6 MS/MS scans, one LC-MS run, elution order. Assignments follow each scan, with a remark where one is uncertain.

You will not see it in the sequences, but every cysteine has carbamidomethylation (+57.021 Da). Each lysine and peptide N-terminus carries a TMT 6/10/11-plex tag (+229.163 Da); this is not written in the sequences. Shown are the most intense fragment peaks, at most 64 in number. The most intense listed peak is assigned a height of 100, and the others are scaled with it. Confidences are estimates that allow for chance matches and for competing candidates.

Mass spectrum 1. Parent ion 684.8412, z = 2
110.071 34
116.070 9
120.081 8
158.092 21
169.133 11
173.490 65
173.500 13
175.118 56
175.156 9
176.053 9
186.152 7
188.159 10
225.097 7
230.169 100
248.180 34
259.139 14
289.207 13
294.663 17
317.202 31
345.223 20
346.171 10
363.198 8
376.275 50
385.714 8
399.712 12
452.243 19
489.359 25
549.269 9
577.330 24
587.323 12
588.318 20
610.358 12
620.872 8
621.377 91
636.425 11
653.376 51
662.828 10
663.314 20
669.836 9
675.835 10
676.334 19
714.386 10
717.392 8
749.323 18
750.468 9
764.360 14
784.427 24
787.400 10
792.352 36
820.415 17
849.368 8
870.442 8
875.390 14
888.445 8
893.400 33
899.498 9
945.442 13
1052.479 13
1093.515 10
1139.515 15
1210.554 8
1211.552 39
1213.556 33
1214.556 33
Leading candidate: none found

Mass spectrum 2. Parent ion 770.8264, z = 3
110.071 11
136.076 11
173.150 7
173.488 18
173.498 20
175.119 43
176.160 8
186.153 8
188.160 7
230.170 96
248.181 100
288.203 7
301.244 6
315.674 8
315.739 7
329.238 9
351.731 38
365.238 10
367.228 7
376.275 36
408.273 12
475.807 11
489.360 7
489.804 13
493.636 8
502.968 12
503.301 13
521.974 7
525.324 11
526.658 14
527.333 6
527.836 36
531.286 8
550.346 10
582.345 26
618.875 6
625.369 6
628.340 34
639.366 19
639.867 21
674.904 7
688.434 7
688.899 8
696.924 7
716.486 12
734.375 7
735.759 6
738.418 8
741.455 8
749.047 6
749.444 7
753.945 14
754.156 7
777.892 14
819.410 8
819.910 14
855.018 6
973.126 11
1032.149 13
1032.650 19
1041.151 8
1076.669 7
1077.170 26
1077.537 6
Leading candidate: DKM[Oxidation]FLIEKLLK (confidence 40%); another sequence or form (confidence 60%)
Assignments:
230.170 → intact tag
351.731 → b2++
376.275 → y1
489.360 → y2
855.018 → b8++

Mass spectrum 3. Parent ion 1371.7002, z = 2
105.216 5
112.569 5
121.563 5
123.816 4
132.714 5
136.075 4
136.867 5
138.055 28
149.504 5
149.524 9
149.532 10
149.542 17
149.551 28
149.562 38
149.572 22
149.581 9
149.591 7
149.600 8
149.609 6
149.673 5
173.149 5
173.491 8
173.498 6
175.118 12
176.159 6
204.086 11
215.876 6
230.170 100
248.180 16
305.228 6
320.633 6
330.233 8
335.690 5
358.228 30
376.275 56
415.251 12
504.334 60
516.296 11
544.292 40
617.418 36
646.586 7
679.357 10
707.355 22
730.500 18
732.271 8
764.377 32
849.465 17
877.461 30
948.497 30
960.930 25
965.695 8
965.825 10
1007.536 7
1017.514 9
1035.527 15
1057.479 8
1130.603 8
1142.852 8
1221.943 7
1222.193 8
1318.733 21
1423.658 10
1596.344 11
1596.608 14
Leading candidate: unidentified

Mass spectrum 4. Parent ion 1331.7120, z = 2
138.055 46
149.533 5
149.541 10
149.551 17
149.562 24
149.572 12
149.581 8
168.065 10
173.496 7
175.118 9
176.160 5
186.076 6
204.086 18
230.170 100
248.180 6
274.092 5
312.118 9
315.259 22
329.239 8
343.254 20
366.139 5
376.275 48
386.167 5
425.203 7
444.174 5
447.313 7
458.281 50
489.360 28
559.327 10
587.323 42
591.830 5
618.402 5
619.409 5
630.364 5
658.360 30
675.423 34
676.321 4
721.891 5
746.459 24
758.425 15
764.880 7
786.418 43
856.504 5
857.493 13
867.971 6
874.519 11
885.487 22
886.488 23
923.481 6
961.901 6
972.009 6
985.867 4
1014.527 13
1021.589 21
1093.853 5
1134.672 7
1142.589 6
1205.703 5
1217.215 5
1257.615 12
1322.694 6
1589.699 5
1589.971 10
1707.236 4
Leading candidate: unknown
Seems to contain ions of: IDEAQVEQDAQALFQAGELK [z=2] - y1 376.275, b2 458.281, y2 489.360, b3 587.323, y3 618.402, b4 658.360, y4 675.423, y5 746.459, b5 786.418, y6 874.519, b6 885.487, b7 1014.527, y7 1021.589, y8 1134.672, b8 1142.589, y9 1205.703, b9 1257.615

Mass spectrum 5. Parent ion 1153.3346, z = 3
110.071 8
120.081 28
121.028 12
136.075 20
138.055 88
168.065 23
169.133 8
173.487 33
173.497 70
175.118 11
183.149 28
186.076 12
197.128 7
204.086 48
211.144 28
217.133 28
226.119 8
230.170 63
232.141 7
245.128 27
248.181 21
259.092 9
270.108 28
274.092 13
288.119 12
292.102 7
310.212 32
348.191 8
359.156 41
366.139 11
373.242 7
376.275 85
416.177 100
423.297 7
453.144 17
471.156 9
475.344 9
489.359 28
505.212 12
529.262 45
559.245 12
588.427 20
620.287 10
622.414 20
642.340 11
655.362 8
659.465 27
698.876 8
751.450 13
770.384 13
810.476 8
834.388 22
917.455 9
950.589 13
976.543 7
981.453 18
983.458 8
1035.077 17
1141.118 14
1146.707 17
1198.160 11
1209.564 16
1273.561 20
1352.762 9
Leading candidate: unidentified

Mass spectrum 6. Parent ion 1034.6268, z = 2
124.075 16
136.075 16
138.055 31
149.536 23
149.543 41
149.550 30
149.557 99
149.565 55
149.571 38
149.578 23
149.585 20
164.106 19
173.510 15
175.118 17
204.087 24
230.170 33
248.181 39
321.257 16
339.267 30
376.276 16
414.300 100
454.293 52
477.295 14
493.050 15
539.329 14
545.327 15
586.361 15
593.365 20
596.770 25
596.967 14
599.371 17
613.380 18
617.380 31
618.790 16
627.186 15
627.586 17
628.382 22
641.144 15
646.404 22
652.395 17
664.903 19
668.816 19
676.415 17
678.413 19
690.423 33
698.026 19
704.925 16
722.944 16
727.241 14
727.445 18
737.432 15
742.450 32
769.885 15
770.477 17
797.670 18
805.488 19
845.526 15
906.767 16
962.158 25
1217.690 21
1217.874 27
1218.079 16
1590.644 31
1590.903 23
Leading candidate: not identified

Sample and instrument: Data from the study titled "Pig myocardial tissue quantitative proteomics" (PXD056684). Organism of origin: Sus scrofa domesticus. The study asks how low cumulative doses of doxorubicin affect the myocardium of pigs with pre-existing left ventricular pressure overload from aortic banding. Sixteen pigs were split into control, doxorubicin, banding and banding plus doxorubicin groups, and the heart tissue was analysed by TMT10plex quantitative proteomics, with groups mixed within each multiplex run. Conditions of this sample: strain: Large White; material: myocardial tissue. The digestion used trypsin. Instrument = Orbitrap Fusion; fragmentation = HCD.